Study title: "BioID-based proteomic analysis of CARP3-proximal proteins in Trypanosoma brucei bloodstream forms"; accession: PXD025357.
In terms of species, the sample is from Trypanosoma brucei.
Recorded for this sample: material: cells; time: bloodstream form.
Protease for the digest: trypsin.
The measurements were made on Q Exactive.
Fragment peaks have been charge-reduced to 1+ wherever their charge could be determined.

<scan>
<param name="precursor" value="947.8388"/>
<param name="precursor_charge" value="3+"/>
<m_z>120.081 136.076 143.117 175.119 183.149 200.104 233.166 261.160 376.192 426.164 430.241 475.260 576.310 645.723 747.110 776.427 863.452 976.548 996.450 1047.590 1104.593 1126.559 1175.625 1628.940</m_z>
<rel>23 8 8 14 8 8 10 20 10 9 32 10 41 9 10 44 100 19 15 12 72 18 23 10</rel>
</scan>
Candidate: FLLEPDQPSVVLEQAAGALSSLTVNSR (confidence 0.90)
Modifications: none | Formula: C125H205N33O42 | Bonds covered: 12 of 26 | Source protein: Armadillo/beta-catenin-like repeat (Tb10.61.2450, Q388H0) | Neutral mass: 2840.495 Da
Annotation: 863.45: y8, 1104.59: y11, 776.43: y7, 576.31: y5, 120.08: immonium F, 1175.63: y12, 261.16: b2, 976.55: y9, 1126.56: b10, 175.12: y1, 1047.59: y10, 376.19: y3, 475.26: y4, 233.17: a2, 200.10: int. QA